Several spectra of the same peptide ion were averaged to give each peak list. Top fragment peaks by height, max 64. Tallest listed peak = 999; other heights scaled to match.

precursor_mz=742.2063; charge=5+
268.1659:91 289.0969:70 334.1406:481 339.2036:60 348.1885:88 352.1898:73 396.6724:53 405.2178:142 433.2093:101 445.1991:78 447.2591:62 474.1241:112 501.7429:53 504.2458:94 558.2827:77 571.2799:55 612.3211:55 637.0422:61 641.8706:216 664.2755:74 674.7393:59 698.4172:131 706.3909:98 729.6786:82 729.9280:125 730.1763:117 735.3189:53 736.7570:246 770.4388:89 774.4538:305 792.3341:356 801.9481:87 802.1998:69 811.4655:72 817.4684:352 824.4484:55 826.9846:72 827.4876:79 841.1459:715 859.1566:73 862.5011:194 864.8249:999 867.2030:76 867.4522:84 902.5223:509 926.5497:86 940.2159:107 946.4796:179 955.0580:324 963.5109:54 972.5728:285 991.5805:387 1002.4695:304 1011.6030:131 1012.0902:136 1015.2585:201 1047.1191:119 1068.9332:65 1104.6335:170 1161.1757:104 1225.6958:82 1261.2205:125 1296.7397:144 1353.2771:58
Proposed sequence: FADVAC(cam)AGPLLAAELDALGKALKEPARPMVAIVGGSK (0.99)
PTMs: carbamidomethylation on C6 | Formula: C165H276N44O48S2 | Monoisotopic mass: 3705.9950 Da | Matched intensity: 83%
Ions assigned: {"268.1659": "int GPL", "289.0969": "int C(cam)AG", "334.1406": "b3", "339.2036": "int AGPL", "348.1885": "y4", "405.2178": "a4", "433.2093": "b4", "447.2591": "y5", "504.2458": "b5", "637.0422": "y19 3+", "641.8706": "y13 2+", "664.2755": "b6", "674.7393": "y20 3+", "698.4172": "y21 3+", "706.3909": "y14 2+", "735.3189": "b7", "736.7570": "y22 3+", "770.4388": "y15 2+", "774.4538": "y23 3+", "792.3341": "b8", "817.4684": "y24 3+", "826.9846": "y16 2+", "827.4876": "y16 2+ isotope", "841.1459": "y25 3+", "862.5011": "y17 2+", "864.8249": "y26 3+", "902.5223": "y27 3+", "926.5497": "y18 2+", "940.2159": "y28 3+", "955.0580": "y19 2+", "972.5728": "y29 3+", "991.5805": "y30 3+", "1002.4695": "b10", "1011.6030": "y20 2+", "1012.0902": "y20 2+ isotope", "1015.2585": "y31 3+", "1047.1191": "y21 2+", "1104.6335": "y22 2+", "1161.1757": "y23 2+", "1225.6958": "y24 2+", "1261.2205": "y25 2+", "1296.7397": "y26 2+", "1353.2771": "y27 2+"}

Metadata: Species: Escherichia coli. Method used for fragmentation: HCD.